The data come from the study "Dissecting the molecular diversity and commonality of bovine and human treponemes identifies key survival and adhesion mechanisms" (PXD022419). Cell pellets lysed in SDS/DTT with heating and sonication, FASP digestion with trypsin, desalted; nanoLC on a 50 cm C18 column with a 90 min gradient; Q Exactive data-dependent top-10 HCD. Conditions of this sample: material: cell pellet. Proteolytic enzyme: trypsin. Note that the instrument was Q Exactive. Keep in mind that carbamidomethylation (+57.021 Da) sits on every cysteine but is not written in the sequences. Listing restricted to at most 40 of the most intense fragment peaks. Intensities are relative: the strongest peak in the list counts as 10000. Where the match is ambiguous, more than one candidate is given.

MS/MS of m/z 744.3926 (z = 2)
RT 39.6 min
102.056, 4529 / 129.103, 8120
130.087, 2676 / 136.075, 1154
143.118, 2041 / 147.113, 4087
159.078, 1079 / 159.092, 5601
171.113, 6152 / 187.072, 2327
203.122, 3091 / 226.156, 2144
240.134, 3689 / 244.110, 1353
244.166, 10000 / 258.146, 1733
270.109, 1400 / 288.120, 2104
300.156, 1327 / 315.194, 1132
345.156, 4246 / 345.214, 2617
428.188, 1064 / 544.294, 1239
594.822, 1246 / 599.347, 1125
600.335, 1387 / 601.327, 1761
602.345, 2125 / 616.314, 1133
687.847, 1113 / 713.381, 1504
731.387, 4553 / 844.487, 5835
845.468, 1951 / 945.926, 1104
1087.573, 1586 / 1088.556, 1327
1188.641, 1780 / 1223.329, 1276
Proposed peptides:
- IGETGWIEKETPK (near certain)
Calculated mass: 1486.7668 Da; Precursor error: +2.6 ppm; Explained intensity: 83%; Precursor neutral mass: 1486.771 Da
Assignments: 244.17 -> y2; 129.10 -> y1-H2O; 171.11 -> b2; 844.49 -> y7; 159.09 -> Imm-W; 731.39 -> y6; 102.06 -> Imm-E; 345.16 -> int. TGW; 147.11 -> y1; 240.13 -> int. EK-H2O; 130.09 -> y1-NH3; 345.21 -> y3; 187.07 -> int. GE; 226.16 -> y2-H2O; 602.35 -> y5; 288.12 -> int. GET; 143.12 -> a2; 1188.64 -> y10; 258.15 -> int. EK; 1087.57 -> y9; 713.38 -> y6-H2O; 270.11 -> int. GET-H2O; 244.11 -> int. GW; 300.16 -> b3; 594.82 -> y10 2+; 544.29 -> y9 2+; 687.85 -> y12 2+; 159.08 -> int. TG